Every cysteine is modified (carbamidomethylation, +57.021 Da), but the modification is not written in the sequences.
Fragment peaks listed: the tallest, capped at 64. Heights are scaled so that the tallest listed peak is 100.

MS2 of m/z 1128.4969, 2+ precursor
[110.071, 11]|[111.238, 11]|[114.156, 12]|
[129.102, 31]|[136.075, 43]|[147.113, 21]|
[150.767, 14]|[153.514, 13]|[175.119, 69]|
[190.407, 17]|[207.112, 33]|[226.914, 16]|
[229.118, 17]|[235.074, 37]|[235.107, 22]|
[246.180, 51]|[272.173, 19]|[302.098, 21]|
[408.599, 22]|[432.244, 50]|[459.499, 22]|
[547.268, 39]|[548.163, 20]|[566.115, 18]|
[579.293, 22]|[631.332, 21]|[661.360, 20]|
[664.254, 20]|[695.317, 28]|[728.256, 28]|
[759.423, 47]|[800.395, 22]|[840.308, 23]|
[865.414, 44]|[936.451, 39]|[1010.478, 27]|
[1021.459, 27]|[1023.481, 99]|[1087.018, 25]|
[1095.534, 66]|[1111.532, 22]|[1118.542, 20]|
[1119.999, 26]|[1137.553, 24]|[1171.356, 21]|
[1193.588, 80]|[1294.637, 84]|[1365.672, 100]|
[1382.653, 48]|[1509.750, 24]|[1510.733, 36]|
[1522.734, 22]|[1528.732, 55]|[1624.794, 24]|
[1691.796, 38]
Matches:
1. SM[+15.9949]SENYYATGLSAGIQSSW[+31.9898]R (45%)
2. SM[+15.9949]SENYYATGISAGIQSSW[+31.9898]R (45%)
Leucine and isoleucine cannot be told apart here.
Peak identities (best match): 136.075 -> imm. Y; 175.119 -> y1; 207.112 -> internal-YA-CO; 235.074 -> b2; 235.107 -> internal-YA; 548.163 -> b5-NH3; 664.254 -> b6-CH4SO; 728.256 -> b6; 865.414 -> y7; 936.451 -> y8; 1023.481 -> y9; 1193.588 -> y11; 1294.637 -> y12; 1365.672 -> y13; 1510.733 -> y14-H2O; 1528.732 -> y14; 1691.796 -> y15

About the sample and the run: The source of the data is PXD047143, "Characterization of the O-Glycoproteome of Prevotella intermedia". Sampled organism(s): Prevotella intermedia ATCC 25611 = DSM 20706. Conditions of this sample: strain: ATCC 25611. The protein sample was treated with trypsin for digestion. For these measurements the instrument was Orbitrap Fusion Lumos.